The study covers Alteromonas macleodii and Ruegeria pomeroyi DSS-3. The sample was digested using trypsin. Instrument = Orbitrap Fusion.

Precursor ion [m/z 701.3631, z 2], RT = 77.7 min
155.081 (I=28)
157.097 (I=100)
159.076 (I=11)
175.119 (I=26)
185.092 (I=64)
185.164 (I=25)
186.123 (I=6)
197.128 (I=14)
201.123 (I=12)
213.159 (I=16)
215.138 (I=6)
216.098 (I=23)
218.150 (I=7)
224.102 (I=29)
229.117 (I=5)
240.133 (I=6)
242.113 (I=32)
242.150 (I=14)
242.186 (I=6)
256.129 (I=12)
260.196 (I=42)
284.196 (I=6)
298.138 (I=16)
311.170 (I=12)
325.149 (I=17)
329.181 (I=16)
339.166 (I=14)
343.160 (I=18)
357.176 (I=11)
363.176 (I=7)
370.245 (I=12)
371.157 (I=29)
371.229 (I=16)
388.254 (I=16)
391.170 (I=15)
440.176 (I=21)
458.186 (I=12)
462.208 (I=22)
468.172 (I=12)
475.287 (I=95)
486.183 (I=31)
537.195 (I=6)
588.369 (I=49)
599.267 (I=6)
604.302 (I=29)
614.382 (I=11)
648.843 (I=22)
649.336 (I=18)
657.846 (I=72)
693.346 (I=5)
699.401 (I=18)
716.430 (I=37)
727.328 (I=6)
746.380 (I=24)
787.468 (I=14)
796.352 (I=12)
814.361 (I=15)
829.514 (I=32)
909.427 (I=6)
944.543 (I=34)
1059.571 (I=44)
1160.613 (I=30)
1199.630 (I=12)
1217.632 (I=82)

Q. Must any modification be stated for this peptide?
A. No, none to report.

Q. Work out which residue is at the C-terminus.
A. Lysine, written K.

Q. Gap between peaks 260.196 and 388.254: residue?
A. A gap of 128.058 fits glutamine (Q), residue mass 128.059.

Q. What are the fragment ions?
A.
- y2, 260.196
- y3, 388.254
- y4, 475.287
- y5, 588.369
- y6, 716.430
- y7, 829.514
- y8, 944.543
- y9, 1059.571
- y10, 1160.613
- y11, 1217.632
- y12^2+, 657.846
- b2, 185.092
- b3, 242.113
- b4, 343.160
- b5, 458.186
- b8, 814.361
- y2-H2O, 242.186
- y3-H2O, 370.245
- y3-NH3, 371.229
- y6-NH3, 699.401
- y11-H2O, 1199.630
- y12-H2O^2+, 648.843
- y12-NH3^2+, 649.336
- b3-H2O, 224.102
- b4-H2O, 325.149
- b5-H2O, 440.176
- b8-H2O, 796.352
- b9-H2O, 909.427
- a2, 157.097
- int. PG, 155.081
- int. GT, 159.076
- int. IS, 201.123
- int. SQ, 216.098
- int. DL, 229.117
- int. LQ, 242.150
- int. PGT, 256.129
- int. QIS-H2O, 311.170
- int. QIS, 329.181
- int. DLQ, 357.176
- int. PGTD, 371.157
- int. PGTDD, 486.183
- int. PGTDDL, 599.267

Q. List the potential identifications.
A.
* SPGTDDLQISQLK, 99%

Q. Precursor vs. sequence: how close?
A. That is an error of -2.2 ppm, since the calculated m/z is 701.3646.

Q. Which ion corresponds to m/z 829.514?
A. m/z 829.514, ion y7, the last 7 residues (LQISQLK), charge 1+.